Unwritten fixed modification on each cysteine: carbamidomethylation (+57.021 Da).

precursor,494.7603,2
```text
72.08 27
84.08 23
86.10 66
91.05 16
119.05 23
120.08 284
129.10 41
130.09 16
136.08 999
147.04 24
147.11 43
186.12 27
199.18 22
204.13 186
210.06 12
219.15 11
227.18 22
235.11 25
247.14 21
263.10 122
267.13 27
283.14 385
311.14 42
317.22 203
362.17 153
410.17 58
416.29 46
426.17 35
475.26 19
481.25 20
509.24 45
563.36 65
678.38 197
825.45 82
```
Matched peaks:
mz,ion
136.08,Y immonium
283.14,a2
120.08,F immonium
317.22,y3
678.38,y6
204.13,y2
362.17,internal-DFV
263.10,internal-FD
825.45,y7
86.10,L/I immonium
563.36,y5
410.17,internal-FDF
416.29,y4
509.24,internal-FDFV
147.11,y1
311.14,b2
129.10,y1-H2O
426.17,b3
186.12,y2-H2O
72.08,V immonium
235.11,internal-FD-CO
84.08,K-NH3 immonium
247.14,internal-FV
475.26,internal-DFVI
130.09,y1-NH3
219.15,internal-FV-CO
Interpretation: YFDFVIGK, 99%
Molecular formula: C50H69N9O12; Theoretical neutral mass: 987.5066 Da; Error: -0.5 ppm; Share of listed intensity explained: 95%; Bond coverage: 7 of 7; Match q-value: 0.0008; Source protein: Allophycocyanin alpha chain (apcA, Q01951); Position in protein: 152-159; Precursor neutral mass: 987.506 Da; Order not fixed by the main ion series: none

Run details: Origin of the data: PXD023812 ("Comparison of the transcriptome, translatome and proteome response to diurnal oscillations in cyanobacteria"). The sample comes from Synechocystis sp. PCC 6803 substr. GT-I. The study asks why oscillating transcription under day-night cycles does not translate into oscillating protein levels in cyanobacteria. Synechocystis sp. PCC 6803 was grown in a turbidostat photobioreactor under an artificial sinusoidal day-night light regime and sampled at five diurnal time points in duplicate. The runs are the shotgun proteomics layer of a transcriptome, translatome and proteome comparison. Conditions of this sample: strain: PCC 6803 substrain GT-I; material: cells; medium: BG-11; setting: turbidostat photobioreactor, artificial day-night light regime, 7% CO2. Digestion: trypsin. Instrument: Q Exactive HF; fragmentation: HCD.